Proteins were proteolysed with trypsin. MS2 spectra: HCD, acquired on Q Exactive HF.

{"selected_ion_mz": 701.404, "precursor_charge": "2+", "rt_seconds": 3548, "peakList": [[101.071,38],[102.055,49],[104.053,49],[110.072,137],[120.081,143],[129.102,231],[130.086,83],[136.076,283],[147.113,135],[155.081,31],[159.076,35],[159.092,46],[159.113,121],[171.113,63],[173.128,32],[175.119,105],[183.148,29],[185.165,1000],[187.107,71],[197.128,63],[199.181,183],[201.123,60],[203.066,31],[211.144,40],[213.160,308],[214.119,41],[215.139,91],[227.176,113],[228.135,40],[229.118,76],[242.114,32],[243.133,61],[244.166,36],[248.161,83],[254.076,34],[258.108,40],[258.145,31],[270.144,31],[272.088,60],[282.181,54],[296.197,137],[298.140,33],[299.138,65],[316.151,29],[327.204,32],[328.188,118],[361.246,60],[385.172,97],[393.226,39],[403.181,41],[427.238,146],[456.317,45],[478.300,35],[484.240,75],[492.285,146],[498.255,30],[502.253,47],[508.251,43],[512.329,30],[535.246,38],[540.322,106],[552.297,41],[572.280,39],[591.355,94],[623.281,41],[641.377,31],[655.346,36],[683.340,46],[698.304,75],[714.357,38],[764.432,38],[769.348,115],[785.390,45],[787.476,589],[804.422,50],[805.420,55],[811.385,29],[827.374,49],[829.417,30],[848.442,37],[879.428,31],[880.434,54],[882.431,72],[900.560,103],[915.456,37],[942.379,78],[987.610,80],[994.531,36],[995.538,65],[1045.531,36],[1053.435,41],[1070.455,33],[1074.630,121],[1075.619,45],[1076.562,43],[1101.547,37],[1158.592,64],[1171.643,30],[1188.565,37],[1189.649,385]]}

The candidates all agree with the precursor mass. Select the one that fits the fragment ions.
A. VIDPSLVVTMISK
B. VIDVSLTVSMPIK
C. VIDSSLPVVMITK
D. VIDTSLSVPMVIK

Answer: C

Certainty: 99%
Assigned peaks:
a2: 185.165
y7: 787.476
y11: 1189.649
b2: 213.160
y1-H2O: 129.102
int PVVM: 427.238
y4: 492.285
int PVV: 296.197
y1: 147.113
y10: 1074.630
b3: 328.188
int PVVMI: 540.322
y8: 900.560
y5: 591.355
int IT: 215.139
y2: 248.161
y1-NH3: 130.086
int ID: 229.118
b5-H2O: 484.240
int PV: 197.128
y3: 361.246
int SL: 201.123
M immonium: 104.053
b5: 502.253
int IDSS: 403.181
int LP: 211.144
int IDS-H2O: 298.140
int SL-CO: 173.128
int DS: 203.066
y11-H2O: 1171.643
int LP-CO: 183.148
int IDS: 316.151